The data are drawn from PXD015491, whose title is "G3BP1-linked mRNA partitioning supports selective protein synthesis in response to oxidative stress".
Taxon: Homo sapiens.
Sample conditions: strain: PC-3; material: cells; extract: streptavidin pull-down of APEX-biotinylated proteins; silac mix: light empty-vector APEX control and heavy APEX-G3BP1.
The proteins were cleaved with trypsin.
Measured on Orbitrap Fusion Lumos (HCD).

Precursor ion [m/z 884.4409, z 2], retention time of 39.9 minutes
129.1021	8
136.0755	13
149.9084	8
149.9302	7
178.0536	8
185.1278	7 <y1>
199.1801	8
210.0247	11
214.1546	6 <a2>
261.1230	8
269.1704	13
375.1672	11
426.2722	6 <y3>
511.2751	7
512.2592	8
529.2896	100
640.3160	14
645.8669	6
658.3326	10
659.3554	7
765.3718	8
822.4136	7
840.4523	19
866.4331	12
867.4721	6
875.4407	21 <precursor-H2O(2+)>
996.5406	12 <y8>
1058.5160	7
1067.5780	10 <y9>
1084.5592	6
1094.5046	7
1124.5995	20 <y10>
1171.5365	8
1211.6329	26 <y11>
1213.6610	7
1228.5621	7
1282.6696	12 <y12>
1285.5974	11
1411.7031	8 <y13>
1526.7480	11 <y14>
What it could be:
  QLDEASGANDEIVQLR(+10) 99%
Calculated mass: 1766.8674 Da; Explained intensity: 28%; Bonds covered: 9 of 15; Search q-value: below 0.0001; Protein: Citron Rho-interacting kinase (CIT, O14578); Location: 973-988; Protein's organism: Homo sapiens; Observed mass: 1766.867 Da; Residues whose order the peaks leave open: Q1-L2, N9-V13, Q14-L15